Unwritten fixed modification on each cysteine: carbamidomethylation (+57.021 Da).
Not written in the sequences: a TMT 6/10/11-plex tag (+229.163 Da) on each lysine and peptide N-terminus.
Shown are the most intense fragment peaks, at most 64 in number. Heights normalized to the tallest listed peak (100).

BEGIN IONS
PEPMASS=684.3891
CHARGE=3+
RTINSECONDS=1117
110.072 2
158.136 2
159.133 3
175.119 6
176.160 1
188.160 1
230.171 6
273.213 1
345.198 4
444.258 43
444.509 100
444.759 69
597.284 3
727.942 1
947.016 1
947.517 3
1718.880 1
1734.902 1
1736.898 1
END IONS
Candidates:
1) DHDKSKGHFHR - 90%
Modified residues: only the fixed ones; Formula: C82[13C]12H146N25[15N]3O23; Calculated monoisotopic mass: 2050.1429 Da; Backbone bonds with an ion: 3 of 10; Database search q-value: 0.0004; Source protein: Semenogelin-1 (SEMG1, P04279); Location: 115-125
Peak assignments: 110.072 -> H immonium | 175.119 -> y(1) | 230.171 -> cleaved tag | 345.198 -> b(1) | 597.284 -> b(3) | 727.942 -> y(8)++

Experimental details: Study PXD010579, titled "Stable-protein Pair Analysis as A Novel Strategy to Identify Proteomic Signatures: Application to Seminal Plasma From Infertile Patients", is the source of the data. Sample: Homo sapiens. Sample details: material: seminal plasma. The peptides result from digestion with trypsin. Measured on LTQ Orbitrap Velos (HCD).